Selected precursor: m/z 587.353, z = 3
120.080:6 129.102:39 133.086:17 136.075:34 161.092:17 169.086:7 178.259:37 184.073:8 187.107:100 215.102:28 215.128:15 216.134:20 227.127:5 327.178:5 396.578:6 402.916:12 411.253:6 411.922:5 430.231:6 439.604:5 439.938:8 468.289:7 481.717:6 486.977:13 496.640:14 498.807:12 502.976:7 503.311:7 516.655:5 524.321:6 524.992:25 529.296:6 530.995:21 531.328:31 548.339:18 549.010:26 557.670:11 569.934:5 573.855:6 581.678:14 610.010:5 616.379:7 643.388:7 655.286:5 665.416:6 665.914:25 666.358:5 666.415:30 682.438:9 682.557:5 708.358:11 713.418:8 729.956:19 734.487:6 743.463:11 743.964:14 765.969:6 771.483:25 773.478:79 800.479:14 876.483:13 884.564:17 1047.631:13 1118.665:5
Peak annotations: 161.09: y2 +AA, 643.39: y6, 771.48: y7 +K, 884.56: y8 +L, 1047.63: y9 +Y, 524.32: y9++, 1118.67: y10 +A, 616.38: y11++ +I, 665.91: y12++ +V, 729.96: y13++ +K, 486.98: y13+++, 773.48: y14++ +S, 549.01: y15+++ +V, 215.10: b2 +DV, 430.23: b4 +SK, 529.30: b5 +V, 713.42: b7 +IA, 876.48: b8 +Y, 743.46: b13++, 800.48: b14++ +N, 187.11: a2, 581.68: prec-NH3+++, 216.13: internal SK, 136.08: imm. Y, 666.42: y12++ 13C, 743.96: b13++ 13C
Leading candidate: DVSKVIAYLKRLVNAA, probability 99%
Elemental formula: C80H138N22O22 | Calculated mass: 1759.0356 Da | Bonds covered: 12 of 15 | Protein: Secretogranin-2 (SCG2, P13521) | Location: 306-321 | Precursor neutral mass: 1759.037 Da | Stretches of unproven order: R11-V13

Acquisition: The biological source of the sample is Homo sapiens. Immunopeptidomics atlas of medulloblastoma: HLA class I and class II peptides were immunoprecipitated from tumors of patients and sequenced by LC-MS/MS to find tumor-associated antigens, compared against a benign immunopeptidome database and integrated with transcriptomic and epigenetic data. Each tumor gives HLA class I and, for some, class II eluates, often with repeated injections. The sample: material: brain tumor tissue; clinical group: medulloblastoma; extract: HLA class II immunoprecipitation (Tü39 and L243). Was there a digestion step? No, the peptides were measured without protease treatment. Fragment spectra were generated by HCD and measured on Orbitrap Fusion Lumos.